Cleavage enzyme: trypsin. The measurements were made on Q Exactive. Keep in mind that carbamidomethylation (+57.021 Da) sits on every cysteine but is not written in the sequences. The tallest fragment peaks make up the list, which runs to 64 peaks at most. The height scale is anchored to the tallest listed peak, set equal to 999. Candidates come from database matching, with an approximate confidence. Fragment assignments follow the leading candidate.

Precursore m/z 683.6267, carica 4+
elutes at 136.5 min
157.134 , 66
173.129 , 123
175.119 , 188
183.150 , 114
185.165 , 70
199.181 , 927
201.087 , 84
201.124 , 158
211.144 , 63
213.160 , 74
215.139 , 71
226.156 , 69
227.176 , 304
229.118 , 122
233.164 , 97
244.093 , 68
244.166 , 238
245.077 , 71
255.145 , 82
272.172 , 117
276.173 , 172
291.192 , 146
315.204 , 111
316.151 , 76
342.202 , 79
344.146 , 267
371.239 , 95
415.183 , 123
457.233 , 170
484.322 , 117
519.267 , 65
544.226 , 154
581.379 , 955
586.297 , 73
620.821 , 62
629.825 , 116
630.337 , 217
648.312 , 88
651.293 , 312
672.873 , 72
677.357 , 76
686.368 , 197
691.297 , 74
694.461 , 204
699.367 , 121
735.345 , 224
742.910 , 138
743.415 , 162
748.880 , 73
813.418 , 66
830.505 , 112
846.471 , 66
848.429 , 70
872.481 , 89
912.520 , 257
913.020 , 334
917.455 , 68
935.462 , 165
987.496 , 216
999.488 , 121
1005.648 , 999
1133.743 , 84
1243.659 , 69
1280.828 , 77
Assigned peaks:
- 244.17: y2
- 315.20: y3
- 872.48: y8
- 987.50: y9
- 629.83: b12++
- 686.37: b13++
- 742.91: b14++
- 226.16: y2-H2O
- 620.82: b12-H2O++
- 677.36: b13-H2O++
- 743.42: b14++ isotope
Sequence: KAFAE(+14.02)AEKNAPSIIFIDEIDSIAPK
P(correct): 0.10
Other candidates: KAFAEAE(+14.02)KNAPSIIFIDEIDSIAPK 0.10; KAFAEAEK(+14.02)NAPSIIFIDEIDSIAPK 0.10; K(+14.02)AFAEAEKNAPSIIFIDEIDSIAPK 0.10; something unlisted 0.60
These differ only in where the modification sits.
Observed mass: 2730.478 Da